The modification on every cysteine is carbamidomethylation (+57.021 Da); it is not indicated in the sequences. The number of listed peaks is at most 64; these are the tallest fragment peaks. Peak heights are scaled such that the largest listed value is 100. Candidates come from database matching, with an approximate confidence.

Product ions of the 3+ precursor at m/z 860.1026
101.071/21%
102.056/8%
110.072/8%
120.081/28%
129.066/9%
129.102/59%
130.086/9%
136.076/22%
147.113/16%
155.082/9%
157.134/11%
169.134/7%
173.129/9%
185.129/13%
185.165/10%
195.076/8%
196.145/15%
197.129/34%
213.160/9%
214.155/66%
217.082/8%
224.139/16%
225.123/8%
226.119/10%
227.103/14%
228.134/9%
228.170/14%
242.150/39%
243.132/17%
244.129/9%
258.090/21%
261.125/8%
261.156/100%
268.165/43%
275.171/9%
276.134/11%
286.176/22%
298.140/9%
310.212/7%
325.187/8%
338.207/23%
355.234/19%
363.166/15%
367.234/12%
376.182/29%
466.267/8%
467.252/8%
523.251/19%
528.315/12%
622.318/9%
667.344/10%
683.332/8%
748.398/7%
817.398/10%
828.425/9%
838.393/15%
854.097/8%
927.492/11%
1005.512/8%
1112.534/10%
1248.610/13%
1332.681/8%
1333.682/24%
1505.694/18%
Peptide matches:
- QLLESFQVKPCPEAISEVFN[+0.9840]NK - probable
Modifications: deamidation on N20
Elemental formula: C115H180N28O37S
Calculated monoisotopic mass: 2577.2785 Da
Error: +2.9 ppm
Cleavages seen: 11 of 21
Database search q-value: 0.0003
Protein: CD9 antigen (Cd9, P40240)
Location: 169-190
Assigned peaks:
101.071	a1
102.056	imm E
120.081	imm F
129.102	y1-H2O
130.086	y1-NH3
147.113	y1
157.134	int. AI-CO
185.129	int. AI
214.155	a2
217.082	int. ES
224.139	b2-H2O
225.123	b2-NH3
227.103	int. PE
228.134	int. QV
228.170	int. VK
242.150	b2
243.132	int. LE
244.129	y2-NH3
258.090	int. PC
261.156	y2
276.134	int. FQ
298.140	int. PEA
338.207	b3-NH3
355.234	b3
363.166	int. SFQ
376.182	y3
466.267	b4-H2O
467.252	b4-NH3
523.251	y4
622.318	y5
817.398	y14++
828.425	b7-H2O
838.393	y7
854.097	precursor-H2O+++
927.492	b8-H2O
1112.534	y19++
1248.610	y11
1505.694	y13

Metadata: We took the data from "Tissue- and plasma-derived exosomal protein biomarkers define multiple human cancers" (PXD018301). The study's record names Homo sapiens and Mus musculus. Conditions of this sample: strain: 4T1 (breast cancer cell line); material: exosomes from cell culture supernatant; extract: sequential ultracentrifugation, tryptic digest. Cleavage enzyme: trypsin. Precursors were fragmented using HCD.